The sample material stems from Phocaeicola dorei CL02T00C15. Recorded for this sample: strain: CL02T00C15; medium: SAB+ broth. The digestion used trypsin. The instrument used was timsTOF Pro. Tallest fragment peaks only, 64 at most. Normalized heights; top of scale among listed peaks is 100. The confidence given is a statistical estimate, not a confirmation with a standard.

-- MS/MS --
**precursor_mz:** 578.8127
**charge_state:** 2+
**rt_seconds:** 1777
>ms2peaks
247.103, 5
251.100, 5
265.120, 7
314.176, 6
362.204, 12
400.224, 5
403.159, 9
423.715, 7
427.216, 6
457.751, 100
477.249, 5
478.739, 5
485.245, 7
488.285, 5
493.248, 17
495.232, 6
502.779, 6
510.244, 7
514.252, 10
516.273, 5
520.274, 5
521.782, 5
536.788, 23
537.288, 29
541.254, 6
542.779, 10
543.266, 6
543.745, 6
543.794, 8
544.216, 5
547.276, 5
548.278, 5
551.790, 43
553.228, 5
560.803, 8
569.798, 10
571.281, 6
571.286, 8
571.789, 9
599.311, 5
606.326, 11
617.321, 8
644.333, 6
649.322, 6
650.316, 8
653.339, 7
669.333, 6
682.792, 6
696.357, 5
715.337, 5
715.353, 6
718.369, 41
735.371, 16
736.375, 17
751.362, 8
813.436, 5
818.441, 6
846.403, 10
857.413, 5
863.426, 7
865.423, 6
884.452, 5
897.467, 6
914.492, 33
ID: LEPVTEINNK
Certainty: high
Formula: C50H85N13O18 | Calculated monoisotopic mass: 1155.6136 Da | Intensity explained: 33% | Bonds covered: 4 of 9 | Observed mass: 1155.611 Da | Stretches of unproven order: L1-E2, P3-V4, I7-K10
What each peak is: y7-H2O++ (400.224); internal-EPVT (427.216); y8++ (457.751); y4 (488.285); p-H2O++ (569.798); y5-H2O (599.311); y5 (617.321); b6 (669.333); y6 (718.369); y8-NH3 (897.467); y8 (914.492)